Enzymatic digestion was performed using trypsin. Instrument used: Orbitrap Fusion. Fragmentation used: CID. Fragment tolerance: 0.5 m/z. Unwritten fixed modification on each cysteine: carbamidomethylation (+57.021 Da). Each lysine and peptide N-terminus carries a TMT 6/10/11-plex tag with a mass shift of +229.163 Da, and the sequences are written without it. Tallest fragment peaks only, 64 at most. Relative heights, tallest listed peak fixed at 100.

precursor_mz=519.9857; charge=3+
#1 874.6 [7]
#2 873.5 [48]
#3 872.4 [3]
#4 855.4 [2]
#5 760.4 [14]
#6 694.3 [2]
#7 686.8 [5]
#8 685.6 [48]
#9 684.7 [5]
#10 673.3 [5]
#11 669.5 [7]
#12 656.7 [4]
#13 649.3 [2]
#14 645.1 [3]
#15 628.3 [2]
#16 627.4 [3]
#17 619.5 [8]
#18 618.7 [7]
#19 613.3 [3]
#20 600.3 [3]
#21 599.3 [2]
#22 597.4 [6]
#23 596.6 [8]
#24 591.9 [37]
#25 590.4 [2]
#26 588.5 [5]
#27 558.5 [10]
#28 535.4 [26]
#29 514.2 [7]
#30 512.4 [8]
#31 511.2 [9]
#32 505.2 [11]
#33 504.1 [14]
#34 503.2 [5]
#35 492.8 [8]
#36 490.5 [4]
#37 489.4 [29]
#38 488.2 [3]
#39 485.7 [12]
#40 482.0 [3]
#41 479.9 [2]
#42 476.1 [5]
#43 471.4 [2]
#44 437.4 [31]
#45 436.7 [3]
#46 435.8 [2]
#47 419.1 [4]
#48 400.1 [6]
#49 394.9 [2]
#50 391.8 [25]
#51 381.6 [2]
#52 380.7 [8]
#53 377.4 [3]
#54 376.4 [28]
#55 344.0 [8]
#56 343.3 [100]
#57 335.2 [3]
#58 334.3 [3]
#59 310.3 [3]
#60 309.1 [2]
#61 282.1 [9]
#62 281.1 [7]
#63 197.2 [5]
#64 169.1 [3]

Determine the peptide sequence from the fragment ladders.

The uncharged mass of the precursor at m/z 519.9857 (3+) is 1556.935 Da.

Here is the y series, read from the C-terminus and starting from water plus a proton (19.018):
y1 376.4: +357.4 = K(+229.16)
y2 489.4: +113.0 = L/I
y3 588.5: +99.1 = V
y4 685.6: +97.1 = P
Between the last y ion and the whole peptide (MH+): 872.3 = unidentified residues

b ions: N-terminus first, starting mass one proton (1.007):
b(n) 600.3: +599.3 = unidentified residues
b(n) 760.4: +160.1 = C(+57.02)
b(n) 873.5: +113.1 = L/I

These singly charged ions give only part of the sequence: [599.3]CLPVLK. Leu and Ile weigh the same, so both are written L.

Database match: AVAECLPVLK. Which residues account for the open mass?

599.3 = (+229.16)-AVAE (calculated 599.348)
The whole peptide comes to 1556.937 Da, against 1556.935 measured.

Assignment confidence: very high, 99%
Interpreted peaks:
y4(2+) 343.3
y1 376.4
y1 M+1 377.4
b5(2+) 380.7
b6(2+) 437.4
y6(2+) 479.9
b7(2+) 485.7
y2 489.4
y2 M+1 490.5
b8(2+) or y7-18(2+) 535.4
y3 588.5
b9(2+) 591.9
b4 600.3
y4 685.6
b5 760.4
b6 873.5
b6 M+1 874.6